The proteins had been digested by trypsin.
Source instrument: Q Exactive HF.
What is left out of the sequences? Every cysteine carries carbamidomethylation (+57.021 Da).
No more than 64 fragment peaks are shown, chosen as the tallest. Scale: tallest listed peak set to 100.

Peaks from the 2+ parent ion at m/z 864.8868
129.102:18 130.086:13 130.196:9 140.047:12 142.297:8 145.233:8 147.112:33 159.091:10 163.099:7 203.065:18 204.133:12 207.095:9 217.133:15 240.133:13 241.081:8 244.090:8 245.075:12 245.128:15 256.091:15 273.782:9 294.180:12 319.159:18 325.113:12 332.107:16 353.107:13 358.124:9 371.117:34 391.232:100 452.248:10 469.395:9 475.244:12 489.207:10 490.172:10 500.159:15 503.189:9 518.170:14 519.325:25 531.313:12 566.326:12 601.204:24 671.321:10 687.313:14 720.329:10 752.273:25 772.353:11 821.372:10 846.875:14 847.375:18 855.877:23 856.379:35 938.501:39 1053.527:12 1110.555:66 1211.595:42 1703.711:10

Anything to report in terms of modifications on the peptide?
No, there is none to report.

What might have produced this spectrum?
EGSDETGDGSFQKPFK
Confidence: 0.99

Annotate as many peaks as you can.
391.23 (y3), 1110.56 (y10), 1211.60 (y11), 938.50 (y8), 856.38 (precursor-17^2), 371.12 (b4-18), 147.11 (y1), 519.33 (y4), 601.20 (b6-18), 855.88 (precursor-18^2), 129.10 (y1-18), 203.07 (int SD), 332.11 (int SDE), 217.13 (int PF-28), 256.09 (b3-18), 500.16 (b5-18), 245.13 (int PF), 518.17 (b5), 130.09 (y1-17), 245.08 (int DE), 1053.53 (y9), 294.18 (y2), 490.17 (a5)